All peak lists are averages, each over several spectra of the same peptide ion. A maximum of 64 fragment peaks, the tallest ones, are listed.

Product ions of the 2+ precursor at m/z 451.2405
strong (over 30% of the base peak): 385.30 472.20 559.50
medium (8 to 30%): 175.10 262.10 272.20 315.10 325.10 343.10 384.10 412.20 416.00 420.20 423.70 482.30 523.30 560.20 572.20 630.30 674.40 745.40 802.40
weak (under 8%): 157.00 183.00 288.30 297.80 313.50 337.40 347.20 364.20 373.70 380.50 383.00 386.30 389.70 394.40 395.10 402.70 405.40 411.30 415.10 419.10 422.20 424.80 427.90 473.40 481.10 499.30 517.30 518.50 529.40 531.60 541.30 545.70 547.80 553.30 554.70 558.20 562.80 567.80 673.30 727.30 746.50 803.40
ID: VGDASSPIR (0.99)
Formula: C37H64N12O14
Theoretical neutral mass: 900.4665 Da
Intensity explained: 55%
Backbone bonds with an ion: 8 of 8
Explained peaks:
* 175.10 = y1
* 272.20 = b3
* 288.30 = y2
* 325.10 = b4-18
* 343.10 = b4
* 385.30 = y3
* 386.30 = y3+i
* 412.20 = b5-18
* 472.20 = y4
* 473.40 = y4+i
* 499.30 = b6-18
* 517.30 = b6
* 541.30 = y5-18
* 559.50 = y5
* 630.30 = y6
* 745.40 = y7
* 746.50 = y7+i
* 802.40 = y8
* 803.40 = y8+i

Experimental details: Sample from Schizosaccharomyces pombe. The experiment used CID for fragmentation. Fragment masses are of low resolution, good to about 0.5 m/z.